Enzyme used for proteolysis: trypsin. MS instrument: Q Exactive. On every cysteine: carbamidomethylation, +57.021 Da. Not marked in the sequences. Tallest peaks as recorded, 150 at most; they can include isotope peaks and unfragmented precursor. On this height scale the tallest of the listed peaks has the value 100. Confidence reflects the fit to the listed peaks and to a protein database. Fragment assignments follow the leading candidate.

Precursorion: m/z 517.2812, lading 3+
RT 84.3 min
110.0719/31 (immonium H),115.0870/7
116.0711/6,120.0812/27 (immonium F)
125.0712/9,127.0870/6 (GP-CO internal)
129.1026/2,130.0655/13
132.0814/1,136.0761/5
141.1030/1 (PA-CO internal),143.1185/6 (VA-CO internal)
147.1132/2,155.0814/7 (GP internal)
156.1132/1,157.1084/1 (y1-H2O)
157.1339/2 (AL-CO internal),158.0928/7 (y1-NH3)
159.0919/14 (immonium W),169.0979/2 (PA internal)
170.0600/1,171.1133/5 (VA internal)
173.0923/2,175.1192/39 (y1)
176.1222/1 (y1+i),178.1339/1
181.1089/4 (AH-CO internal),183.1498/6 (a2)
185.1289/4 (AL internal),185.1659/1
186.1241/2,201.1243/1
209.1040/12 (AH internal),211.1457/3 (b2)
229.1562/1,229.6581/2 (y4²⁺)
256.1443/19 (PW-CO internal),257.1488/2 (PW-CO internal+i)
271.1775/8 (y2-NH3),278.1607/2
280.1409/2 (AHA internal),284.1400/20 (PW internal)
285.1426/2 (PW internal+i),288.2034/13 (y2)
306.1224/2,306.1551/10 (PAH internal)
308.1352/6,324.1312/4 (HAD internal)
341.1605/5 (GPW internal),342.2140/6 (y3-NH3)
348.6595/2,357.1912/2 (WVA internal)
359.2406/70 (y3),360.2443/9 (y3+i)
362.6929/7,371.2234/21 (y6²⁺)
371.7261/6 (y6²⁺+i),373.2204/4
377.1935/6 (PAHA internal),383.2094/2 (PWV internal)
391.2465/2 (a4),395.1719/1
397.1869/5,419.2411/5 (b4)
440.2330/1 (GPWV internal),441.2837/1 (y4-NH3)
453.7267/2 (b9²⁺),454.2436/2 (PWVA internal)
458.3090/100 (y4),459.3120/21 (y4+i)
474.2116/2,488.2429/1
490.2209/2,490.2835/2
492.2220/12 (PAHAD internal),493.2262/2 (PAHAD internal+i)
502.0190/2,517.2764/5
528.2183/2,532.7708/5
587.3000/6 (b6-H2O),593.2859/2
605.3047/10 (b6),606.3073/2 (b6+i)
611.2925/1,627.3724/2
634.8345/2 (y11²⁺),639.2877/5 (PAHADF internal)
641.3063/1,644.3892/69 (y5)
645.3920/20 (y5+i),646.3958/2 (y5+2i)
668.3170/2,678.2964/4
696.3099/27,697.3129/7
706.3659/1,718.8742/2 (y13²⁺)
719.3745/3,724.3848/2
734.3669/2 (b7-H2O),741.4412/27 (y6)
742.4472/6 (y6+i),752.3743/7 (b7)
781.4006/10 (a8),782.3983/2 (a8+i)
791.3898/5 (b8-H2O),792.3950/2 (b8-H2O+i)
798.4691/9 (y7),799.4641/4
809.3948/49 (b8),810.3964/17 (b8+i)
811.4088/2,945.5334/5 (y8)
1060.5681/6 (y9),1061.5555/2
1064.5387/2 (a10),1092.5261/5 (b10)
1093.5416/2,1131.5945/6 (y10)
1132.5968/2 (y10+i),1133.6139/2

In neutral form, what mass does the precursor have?
Neutral mass: 1548.822 Da; formula: (m/z − 1.00728) × 3.

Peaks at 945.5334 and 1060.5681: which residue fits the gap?
With a residue mass of 115.0269, aspartate (D) matches the gap of 115.0347.

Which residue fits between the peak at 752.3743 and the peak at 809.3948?
Gap 57.0205: glycine (G), residue mass 57.0215.

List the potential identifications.
LPAHADFGPWVALR 0.99

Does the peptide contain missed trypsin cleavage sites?
Zero.

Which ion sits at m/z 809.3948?
m/z 809.3948, ion b8, the first 8 residues (LPAHADFG), charge 1+.

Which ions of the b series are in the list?
b2, b4, b6, b7, b8, b9 and b10.